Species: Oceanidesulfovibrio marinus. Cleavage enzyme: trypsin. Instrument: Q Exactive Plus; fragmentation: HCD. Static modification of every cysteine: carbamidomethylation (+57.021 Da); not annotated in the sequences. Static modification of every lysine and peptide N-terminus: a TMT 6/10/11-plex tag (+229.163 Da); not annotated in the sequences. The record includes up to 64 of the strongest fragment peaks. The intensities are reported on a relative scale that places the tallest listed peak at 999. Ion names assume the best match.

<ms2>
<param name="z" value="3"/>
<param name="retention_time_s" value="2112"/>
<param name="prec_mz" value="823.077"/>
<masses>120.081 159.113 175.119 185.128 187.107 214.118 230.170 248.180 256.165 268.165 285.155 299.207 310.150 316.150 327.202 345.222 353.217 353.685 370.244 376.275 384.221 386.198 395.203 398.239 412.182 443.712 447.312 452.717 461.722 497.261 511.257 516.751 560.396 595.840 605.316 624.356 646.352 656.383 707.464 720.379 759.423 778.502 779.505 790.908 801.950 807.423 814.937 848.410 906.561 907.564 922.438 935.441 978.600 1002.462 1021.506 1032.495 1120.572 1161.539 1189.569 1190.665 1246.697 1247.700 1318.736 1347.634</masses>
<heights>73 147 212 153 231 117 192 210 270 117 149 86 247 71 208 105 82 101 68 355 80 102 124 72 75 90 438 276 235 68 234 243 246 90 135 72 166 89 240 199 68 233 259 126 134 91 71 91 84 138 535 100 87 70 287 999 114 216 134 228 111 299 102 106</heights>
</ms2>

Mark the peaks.
- y1 +R, 175.119
- y3 +AV, 345.222
- y6 +TAE, 646.352
- y8 +SD, 848.410
- y9 +S, 935.441
- y10 +P, 1032.495
- y10++, 516.751
- y11 +E, 1161.539
- y13 +SV, 1347.634
- b3 +DIM(+15.99), 605.316
- b6 +TTD, 922.438
- b7 +V, 1021.506
- b8 +V, 1120.572
- int(TDV), 316.150
- whole tag, 230.170

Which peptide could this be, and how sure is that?
DIM(+15.99)TTDVVSVEPSSDTAEAVR - 0.99